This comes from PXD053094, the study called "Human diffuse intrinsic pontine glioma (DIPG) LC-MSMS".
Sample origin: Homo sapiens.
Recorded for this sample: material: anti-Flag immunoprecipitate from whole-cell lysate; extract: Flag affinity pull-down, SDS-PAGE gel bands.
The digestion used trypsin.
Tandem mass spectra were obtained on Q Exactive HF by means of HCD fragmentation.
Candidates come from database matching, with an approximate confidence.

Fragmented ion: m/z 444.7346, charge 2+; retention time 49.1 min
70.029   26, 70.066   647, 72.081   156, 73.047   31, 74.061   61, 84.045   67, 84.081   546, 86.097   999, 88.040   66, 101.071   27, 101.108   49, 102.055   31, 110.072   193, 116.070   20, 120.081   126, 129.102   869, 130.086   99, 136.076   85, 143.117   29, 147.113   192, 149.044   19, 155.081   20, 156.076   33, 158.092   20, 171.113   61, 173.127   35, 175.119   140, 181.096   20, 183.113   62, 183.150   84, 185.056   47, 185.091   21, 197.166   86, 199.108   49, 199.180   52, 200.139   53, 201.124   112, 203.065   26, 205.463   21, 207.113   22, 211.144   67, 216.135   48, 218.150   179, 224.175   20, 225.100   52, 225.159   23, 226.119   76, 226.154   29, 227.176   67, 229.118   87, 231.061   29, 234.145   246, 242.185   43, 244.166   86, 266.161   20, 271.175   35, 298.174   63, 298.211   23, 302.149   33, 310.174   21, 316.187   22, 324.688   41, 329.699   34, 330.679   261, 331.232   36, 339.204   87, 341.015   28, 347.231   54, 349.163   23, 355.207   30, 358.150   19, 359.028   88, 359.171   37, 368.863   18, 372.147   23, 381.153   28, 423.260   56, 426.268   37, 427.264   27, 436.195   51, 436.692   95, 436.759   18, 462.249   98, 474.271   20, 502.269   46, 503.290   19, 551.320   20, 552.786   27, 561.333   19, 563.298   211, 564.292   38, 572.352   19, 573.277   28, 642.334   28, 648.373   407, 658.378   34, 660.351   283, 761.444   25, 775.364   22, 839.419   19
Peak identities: 175.119: y1, 349.163: y2, 462.249: y3, 563.298: y4, 660.351: y5, 330.679: y5++, 229.118: b2, 158.092: y1-NH3, 642.334: y5-H2O, 201.124: a2, 298.174: a3, 70.066: imm. P, 74.061: imm. T, 86.097: imm. L/I, 88.040: imm. D
Sequence: IDPTLC[Propionamide]R
Assignment confidence: very likely
Other possibilities: none close
Chemical formula: C37H65N11O12S
Mass error: +1.3 ppm
Share of listed intensity explained: 34%
Neutral mass: 887.455 Da
Residues the ladder does not order: I1-D2